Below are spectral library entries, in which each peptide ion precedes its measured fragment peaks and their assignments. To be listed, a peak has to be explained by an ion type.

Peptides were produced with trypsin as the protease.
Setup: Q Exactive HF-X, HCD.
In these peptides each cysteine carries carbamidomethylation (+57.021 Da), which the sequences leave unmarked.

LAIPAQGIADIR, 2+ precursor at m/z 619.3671
mz:86.097 intensity:100 assignment:Imm-L/I
mz:101.071 intensity:9 assignment:Imm-Q
mz:157.133 intensity:9 assignment:a2+
mz:175.119 intensity:9 assignment:y1+
mz:185.128 intensity:21 assignment:b2+
mz:288.202 intensity:28 assignment:y2+
mz:297.155 intensity:5 assignment:int. PAQ
mz:422.239 intensity:3 assignment:y8++
mz:470.763 intensity:17 assignment:y9++
mz:644.375 intensity:9 assignment:y6+
mz:772.432 intensity:8 assignment:y7+
mz:843.464 intensity:5 assignment:y8+
mz:940.521 intensity:34 assignment:y9+
Confidence: 99%

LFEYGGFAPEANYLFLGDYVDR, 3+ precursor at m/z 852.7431
mz:199.108 intensity:7 assignment:int. PE-CO
mz:227.103 intensity:12 assignment:int. PE
mz:233.165 intensity:34 assignment:a2+
mz:261.159 intensity:25 assignment:b2+
mz:262.118 intensity:6 assignment:int. GGF
mz:273.119 intensity:4 assignment:y2-NH3+
mz:298.140 intensity:14 assignment:int. APE
mz:389.216 intensity:7 assignment:y3+
mz:390.202 intensity:11 assignment:b3+
mz:412.180 intensity:19 assignment:int. PEAN
mz:525.266 intensity:5 assignment:a4+
mz:552.278 intensity:32 assignment:y4+
mz:553.271 intensity:10 assignment:b4+
mz:575.243 intensity:15 assignment:int. PEANY
mz:592.281 intensity:6 assignment:b5-H2O+
mz:667.305 intensity:13 assignment:b6+
mz:706.321 intensity:6 assignment:y6-H2O+
mz:724.326 intensity:100 assignment:y6+
mz:814.374 intensity:9 assignment:b7+
mz:837.408 intensity:61 assignment:y7+
mz:857.418 intensity:8 assignment:a8+
mz:867.408 intensity:6 assignment:b8-H2O+
mz:885.411 intensity:22 assignment:b8+
mz:984.481 intensity:90 assignment:y8+
mz:1097.560 intensity:34 assignment:y9+
mz:1111.502 intensity:6 assignment:b10+
mz:1182.534 intensity:8 assignment:b11+
mz:1260.618 intensity:7 assignment:y10+
mz:1296.579 intensity:15 assignment:b12+
mz:1459.651 intensity:10 assignment:b13+
Confidence: 99%

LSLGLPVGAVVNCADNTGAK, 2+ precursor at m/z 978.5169
mz:147.113 intensity:3 assignment:y1+
mz:169.133 intensity:16 assignment:int. PV-CO
mz:171.112 intensity:5 assignment:int. LG
mz:173.128 intensity:3 assignment:a2+
mz:197.127 intensity:8 assignment:int. PV
mz:200.138 intensity:3 assignment:y2-H2O+
mz:201.123 intensity:12 assignment:b2+
mz:254.149 intensity:8 assignment:int. PVG
mz:258.144 intensity:21 assignment:y3-NH3+
mz:284.196 intensity:8 assignment:int. LGL
mz:296.196 intensity:5 assignment:b3-H2O+
mz:325.186 intensity:15 assignment:int. PVGA
mz:327.203 intensity:3 assignment:int. VGAV
mz:343.233 intensity:19 assignment:a4+
mz:353.217 intensity:27 assignment:b4-H2O+
mz:371.228 intensity:41 assignment:b4+
mz:376.217 intensity:3 assignment:y4+
mz:424.255 intensity:12 assignment:int. PVGAV
mz:456.316 intensity:21 assignment:a5+
mz:466.302 intensity:9 assignment:b5-H2O+
mz:484.311 intensity:8 assignment:b5+
mz:490.262 intensity:12 assignment:y5+
mz:523.323 intensity:7 assignment:int. PVGAVV
mz:605.285 intensity:5 assignment:y6+
mz:676.320 intensity:6 assignment:y7+
mz:728.340 intensity:3 assignment:y15-NH3++
mz:736.860 intensity:36 assignment:y15++
mz:793.400 intensity:4 assignment:y16++
mz:836.352 intensity:10 assignment:y8+
mz:933.377 intensity:3 assignment:y9-NH3+
mz:950.396 intensity:25 assignment:y9+
mz:1049.464 intensity:28 assignment:y10+
mz:1148.533 intensity:18 assignment:y11+
mz:1219.566 intensity:7 assignment:y12+
mz:1276.592 intensity:39 assignment:y13+
mz:1375.650 intensity:7 assignment:y14+
mz:1454.693 intensity:5 assignment:y15-H2O+
mz:1455.693 intensity:8 assignment:y15-NH3+
mz:1472.716 intensity:100 assignment:y15+
mz:1642.795 intensity:3 assignment:y17+
Confidence: 99%

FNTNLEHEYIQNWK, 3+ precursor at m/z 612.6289
mz:129.102 intensity:52 assignment:y1-H2O+
mz:130.086 intensity:26 assignment:y1-NH3+
mz:136.075 intensity:100 assignment:Imm-Y
mz:147.113 intensity:44 assignment:y1+
mz:159.091 intensity:56 assignment:Imm-W
mz:234.123 intensity:12 assignment:a2+
mz:245.091 intensity:20 assignment:b2-NH3+
mz:262.118 intensity:29 assignment:b2+
mz:329.180 intensity:15 assignment:int. TNL
mz:333.191 intensity:20 assignment:y2+
mz:447.233 intensity:20 assignment:y3+
mz:558.265 intensity:11 assignment:y4-NH3+
mz:559.275 intensity:30 assignment:y8++
mz:688.373 intensity:16 assignment:y5+
mz:737.353 intensity:13 assignment:y11++
mz:737.855 intensity:16 assignment:y11++ M+1
mz:787.879 intensity:28 assignment:y12++
mz:836.393 intensity:26 assignment:b13-H2O++
mz:844.911 intensity:12 assignment:y13++
mz:845.403 intensity:17 assignment:b13++
mz:851.429 intensity:19 assignment:y6+
mz:980.473 intensity:22 assignment:y7+
mz:1117.528 intensity:23 assignment:y8+
Confidence: 99%